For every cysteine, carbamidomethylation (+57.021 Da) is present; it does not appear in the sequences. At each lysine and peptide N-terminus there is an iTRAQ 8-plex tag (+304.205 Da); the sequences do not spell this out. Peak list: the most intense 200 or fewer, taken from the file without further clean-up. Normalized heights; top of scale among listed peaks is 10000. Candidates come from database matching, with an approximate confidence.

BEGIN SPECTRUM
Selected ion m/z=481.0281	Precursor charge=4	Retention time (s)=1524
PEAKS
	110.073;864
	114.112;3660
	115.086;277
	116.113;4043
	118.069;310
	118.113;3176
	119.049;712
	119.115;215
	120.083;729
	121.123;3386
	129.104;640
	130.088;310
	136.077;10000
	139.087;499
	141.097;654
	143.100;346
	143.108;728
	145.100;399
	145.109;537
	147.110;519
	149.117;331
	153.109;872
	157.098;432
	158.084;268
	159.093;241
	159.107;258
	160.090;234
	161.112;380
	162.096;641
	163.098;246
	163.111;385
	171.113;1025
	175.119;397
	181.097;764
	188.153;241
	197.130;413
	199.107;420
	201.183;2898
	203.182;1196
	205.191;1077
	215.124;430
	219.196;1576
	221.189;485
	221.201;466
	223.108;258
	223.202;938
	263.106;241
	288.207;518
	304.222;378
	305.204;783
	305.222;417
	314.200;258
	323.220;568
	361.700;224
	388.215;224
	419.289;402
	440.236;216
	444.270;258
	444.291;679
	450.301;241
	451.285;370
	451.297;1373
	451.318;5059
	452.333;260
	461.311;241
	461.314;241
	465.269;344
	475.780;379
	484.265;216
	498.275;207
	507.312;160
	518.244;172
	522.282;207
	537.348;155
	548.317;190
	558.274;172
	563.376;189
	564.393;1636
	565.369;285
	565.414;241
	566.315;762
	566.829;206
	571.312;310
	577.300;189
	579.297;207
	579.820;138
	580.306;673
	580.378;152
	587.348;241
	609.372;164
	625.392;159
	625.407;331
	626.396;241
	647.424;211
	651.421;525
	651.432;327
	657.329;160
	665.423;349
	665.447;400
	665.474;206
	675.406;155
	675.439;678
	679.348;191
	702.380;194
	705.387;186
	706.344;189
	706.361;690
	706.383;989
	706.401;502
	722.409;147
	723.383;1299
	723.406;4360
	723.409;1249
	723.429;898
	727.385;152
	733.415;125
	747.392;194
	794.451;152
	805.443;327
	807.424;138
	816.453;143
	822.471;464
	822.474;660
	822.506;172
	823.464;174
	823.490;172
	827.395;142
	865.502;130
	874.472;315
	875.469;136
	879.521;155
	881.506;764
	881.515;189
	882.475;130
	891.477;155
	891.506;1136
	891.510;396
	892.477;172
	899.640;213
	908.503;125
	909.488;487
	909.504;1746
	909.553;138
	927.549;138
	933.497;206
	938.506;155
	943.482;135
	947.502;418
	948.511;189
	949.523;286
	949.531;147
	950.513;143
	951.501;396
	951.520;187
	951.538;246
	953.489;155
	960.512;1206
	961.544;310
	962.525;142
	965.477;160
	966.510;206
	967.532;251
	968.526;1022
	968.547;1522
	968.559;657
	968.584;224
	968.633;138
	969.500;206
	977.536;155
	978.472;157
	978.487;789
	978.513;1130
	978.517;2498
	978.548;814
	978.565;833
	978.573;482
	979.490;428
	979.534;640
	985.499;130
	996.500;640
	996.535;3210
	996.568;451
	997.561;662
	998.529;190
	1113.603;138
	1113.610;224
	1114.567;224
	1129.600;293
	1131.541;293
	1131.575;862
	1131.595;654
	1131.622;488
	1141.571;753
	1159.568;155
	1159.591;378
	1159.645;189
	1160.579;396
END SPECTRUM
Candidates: {"RFDVSSYPTLK": 0.99}
Mods: only the fixed ones; Elemental formula: C74[13C]14H141N21[15N]2O24; Matched intensity: 41%; Bond coverage: 9 of 10; Protein match: Protein disulfide-isomerase (PDIA4, A0ABI8A4T8); Position in protein: 396-406; Order taken from the database: F2-D3
Ions assigned:
114.112 reporter
116.113 reporter
118.113 reporter
119.115 reporter
121.123 reporter
136.077 imm Y
451.318 y1
461.311 b1
564.393 y2
571.312 b7-18^2
580.306 b7^2
580.378 a2
647.424 y3-18
665.447 y3
679.348 b9^2
705.387 b3-18
706.383 b3-17
723.409 b3
727.385 b10-17^2
805.443 b4-17
822.474 b4
881.515 a5
891.506 b5-18
892.477 b5-17
909.504 b5
968.547 a6
978.517 b6-18
979.534 b6-17
996.535 b6
1141.571 b7-18
1159.591 b7

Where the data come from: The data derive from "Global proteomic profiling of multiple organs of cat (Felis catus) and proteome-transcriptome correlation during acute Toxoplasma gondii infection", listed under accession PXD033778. Organism(s): Felis catus. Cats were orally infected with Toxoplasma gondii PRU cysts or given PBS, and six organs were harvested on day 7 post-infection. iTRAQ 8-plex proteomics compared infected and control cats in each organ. Recorded for this sample: time: 7 days post-infection. Peptides were generated by digestion with trypsin. The peptides were measured on TripleTOF 5600.